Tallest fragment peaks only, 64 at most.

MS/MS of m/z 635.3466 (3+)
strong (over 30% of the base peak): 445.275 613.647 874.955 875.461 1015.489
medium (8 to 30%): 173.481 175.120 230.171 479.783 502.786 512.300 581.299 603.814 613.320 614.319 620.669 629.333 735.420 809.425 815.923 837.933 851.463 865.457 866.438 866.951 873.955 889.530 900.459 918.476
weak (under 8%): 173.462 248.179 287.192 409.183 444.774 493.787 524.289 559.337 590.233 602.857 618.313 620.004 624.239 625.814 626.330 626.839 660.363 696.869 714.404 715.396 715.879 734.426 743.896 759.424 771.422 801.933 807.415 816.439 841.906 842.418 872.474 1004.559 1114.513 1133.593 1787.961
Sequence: [TMT6plex]-GPQTTGEN[Deamidated]GK[TMT6plex]GGSVR (very strong)
Molecular formula: C73[13C]8H136N22[15N]2O28; Calculated mass: 1903.0165 Da; Protein: Photosystem I reaction center subunit VI, chloroplastic (PSAH, P13352); Stretches of unproven order: P2-Q3, G9-K10, G12-S13
Explained peaks: 175.120 -> y1, 889.530 -> y7, 445.275 -> y7^2, 1004.559 -> y8, 502.786 -> y8^2, 1133.593 -> y9, 696.869 -> y12^2, 809.425 -> y14^2, 287.192 -> b1, 512.300 -> b3, 714.404 -> b5, 771.422 -> b6, 900.459 -> b7, 1015.489 -> b8, 715.396 -> b10^2, 743.896 -> b11^2, 815.923 -> b13^2, 865.457 -> b14^2, 493.787 -> y8-H2O^2, 807.415 -> b13-NH3^2, 629.333 -> precursor-H2O^3, 559.337 -> internal K[TMT6plex]GGS, 230.171 -> intact tag

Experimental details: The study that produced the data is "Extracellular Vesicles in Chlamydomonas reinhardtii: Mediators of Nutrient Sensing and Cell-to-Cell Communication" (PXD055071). The biological source of the sample is Chlamydomonas reinhardtii. For digestion, trypsin was used. Run on Orbitrap Fusion, fragmented with HCD.